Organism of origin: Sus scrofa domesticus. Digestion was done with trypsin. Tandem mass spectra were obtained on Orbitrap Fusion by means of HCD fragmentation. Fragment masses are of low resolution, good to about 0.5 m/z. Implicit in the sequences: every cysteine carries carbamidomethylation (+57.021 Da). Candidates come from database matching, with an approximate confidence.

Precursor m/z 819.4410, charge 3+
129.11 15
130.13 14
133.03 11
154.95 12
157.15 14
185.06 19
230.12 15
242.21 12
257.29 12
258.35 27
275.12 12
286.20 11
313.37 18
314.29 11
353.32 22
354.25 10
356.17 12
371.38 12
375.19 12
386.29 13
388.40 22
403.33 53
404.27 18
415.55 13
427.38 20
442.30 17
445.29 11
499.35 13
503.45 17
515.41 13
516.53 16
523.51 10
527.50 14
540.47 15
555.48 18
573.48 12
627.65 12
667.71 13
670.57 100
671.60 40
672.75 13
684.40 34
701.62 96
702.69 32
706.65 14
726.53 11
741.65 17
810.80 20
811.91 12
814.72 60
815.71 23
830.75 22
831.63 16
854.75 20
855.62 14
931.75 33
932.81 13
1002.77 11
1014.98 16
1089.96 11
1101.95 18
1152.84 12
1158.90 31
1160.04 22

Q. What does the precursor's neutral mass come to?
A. 2455.301 Da, from (m/z − 1.00728) × 3.

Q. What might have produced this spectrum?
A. LAQELEGLSQTQGSSLLGQQLQK
Conf.: secure, 99%

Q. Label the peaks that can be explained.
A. 257.29 y2-H2O, 258.35 y2-NH3, 313.37 b3, 371.38 y3-NH3 or b7^2, 388.40 y3, 442.30 b4, 516.53 y4, 555.48 b5, 684.40 b6, 701.62 y6, 702.69 y6 M+1, 741.65 b7, 814.72 y7, 815.71 y7 M+1, 854.75 b8, 855.62 b8 M+1, 1014.98 y9, 1101.95 y10, 1158.90 y11, 1160.04 y11 M+1